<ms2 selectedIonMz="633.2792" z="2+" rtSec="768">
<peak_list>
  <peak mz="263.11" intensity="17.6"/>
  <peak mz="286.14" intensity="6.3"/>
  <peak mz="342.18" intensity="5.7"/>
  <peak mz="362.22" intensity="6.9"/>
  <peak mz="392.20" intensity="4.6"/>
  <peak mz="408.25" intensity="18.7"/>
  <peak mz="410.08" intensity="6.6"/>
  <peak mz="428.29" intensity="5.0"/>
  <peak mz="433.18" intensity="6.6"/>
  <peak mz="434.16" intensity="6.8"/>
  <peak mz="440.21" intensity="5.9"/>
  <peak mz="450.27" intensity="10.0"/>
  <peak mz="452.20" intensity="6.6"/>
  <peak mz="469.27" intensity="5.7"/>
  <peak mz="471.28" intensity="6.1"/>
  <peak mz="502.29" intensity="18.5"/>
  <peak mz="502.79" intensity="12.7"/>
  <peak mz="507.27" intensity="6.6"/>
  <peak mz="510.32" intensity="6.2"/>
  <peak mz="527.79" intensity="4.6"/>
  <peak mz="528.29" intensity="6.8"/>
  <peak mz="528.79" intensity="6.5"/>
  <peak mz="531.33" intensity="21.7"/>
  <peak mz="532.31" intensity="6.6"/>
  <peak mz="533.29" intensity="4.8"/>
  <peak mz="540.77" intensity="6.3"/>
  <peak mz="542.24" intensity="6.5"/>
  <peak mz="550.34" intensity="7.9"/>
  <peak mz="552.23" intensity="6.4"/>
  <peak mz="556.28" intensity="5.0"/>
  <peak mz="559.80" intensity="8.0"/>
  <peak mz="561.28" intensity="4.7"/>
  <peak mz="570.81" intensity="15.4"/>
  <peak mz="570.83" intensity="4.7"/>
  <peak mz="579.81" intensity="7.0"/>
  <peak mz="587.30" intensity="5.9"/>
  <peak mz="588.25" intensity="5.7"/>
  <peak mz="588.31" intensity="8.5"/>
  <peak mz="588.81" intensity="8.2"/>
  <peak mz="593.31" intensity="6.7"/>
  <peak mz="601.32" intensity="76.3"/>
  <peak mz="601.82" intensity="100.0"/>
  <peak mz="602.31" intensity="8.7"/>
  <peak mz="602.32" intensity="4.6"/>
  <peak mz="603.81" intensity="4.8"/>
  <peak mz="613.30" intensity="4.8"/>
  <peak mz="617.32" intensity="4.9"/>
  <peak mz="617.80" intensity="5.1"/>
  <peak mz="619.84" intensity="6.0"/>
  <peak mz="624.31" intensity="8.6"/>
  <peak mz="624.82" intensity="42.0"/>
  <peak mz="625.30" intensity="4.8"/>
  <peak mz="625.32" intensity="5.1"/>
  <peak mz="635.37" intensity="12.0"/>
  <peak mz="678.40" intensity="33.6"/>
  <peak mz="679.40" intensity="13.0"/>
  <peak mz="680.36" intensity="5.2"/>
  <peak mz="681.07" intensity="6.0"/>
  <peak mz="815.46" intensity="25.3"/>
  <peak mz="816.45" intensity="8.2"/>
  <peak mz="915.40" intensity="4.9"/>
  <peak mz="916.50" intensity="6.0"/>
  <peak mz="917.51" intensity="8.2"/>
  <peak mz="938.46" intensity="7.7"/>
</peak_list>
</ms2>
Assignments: y4 = 531.33, y5 +F = 678.40, y6 +H = 815.46, y6(2+) = 408.25, y7 +T = 916.50, y8(2+) +S = 502.29, y9(2+) +D = 559.80, b2 +M[Oxidation]D = 263.11, b5 +STH = 588.31, b4-H2O = 433.18, parent-H2O(2+) = 624.31, y4 13C = 532.31, y5 13C = 679.40, y6 13C = 816.45
Putative peptide: M[Oxidation]DSTHFNEIR
Confidence: very high
Modifications: oxidation on M1
Formula: C52H80N16O19S
Precursor error: -5.4 ppm
Source protein: V-type proton ATPase subunit H (VMA13, P41807)
Organism: Saccharomyces cerevisiae
Order not shown by the fragments: N7-R10

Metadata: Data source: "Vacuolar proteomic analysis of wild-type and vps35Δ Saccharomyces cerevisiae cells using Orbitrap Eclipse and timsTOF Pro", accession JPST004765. The sample comes from Saccharomyces cerevisiae. The sample: strain: BY4741; material: isolated vacuoles; genotype: wild type; time: stationary phase. Protease for the digest: trypsin. Fragments were measured at unit resolution, so match them within 0.5 m/z.